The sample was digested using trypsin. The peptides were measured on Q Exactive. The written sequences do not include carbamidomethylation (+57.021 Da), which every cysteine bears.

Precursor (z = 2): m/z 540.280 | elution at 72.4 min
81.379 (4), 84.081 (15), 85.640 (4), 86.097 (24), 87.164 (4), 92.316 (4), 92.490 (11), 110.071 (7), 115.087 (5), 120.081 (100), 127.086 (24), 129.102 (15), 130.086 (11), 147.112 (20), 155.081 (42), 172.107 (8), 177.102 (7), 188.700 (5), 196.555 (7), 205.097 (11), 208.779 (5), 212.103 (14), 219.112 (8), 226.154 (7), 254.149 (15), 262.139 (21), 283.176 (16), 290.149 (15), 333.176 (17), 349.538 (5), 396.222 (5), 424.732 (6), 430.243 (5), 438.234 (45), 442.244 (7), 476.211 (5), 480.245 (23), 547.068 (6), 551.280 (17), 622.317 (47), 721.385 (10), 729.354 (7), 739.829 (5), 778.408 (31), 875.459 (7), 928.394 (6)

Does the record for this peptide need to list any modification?
No modifications to list.

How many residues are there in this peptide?
Its length is 11 residues.

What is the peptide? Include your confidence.
FGPGVAAFADK (firm)

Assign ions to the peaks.
  120.081 F immonium
  622.317 y6
  438.234 y9(2+)
  155.081 GP internal
  778.408 y8
  127.086 GP-28 internal
  480.245 y4
  262.139 y2
  147.112 y1
  551.280 y5
  333.176 y3
  254.149 PGV internal
  290.149 AAF internal
  84.081 K-17 immonium
  129.102 y1-18
  212.103 GPG internal
  130.086 y1-17
  205.097 b2
  721.385 y7
  219.112 AF internal
  177.102 a2
  875.459 y9
  396.222 PGVAA internal

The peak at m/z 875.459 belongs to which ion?
m/z 875.459: y9, the last 9 residues (PGVAAFADK), charge 1+.

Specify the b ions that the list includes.
b2.